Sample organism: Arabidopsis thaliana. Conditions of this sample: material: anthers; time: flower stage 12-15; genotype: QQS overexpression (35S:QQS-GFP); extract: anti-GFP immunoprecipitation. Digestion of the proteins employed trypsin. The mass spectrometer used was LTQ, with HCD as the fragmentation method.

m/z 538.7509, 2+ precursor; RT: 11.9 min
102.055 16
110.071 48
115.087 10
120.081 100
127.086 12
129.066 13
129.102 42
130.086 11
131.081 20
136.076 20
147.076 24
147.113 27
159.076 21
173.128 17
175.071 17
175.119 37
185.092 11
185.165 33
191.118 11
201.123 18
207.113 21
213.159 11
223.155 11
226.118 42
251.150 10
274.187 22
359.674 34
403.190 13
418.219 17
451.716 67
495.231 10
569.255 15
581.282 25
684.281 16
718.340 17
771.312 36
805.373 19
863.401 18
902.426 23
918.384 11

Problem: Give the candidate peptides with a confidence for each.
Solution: SSPSHYGWR
Confidence: 99%
Other contenders: none

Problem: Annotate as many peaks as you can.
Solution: y1 175.119 | y3 418.219 | y4 581.282 | y5 718.340 | y5++ 359.674 | y6 805.373 | y6++ 403.190 | y7 902.426 | y7++ 451.716 | y8++ 495.231 | b2 175.071 | a2 147.076 | immonium H 110.071 | immonium Y 136.076

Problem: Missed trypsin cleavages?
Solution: No missed sites.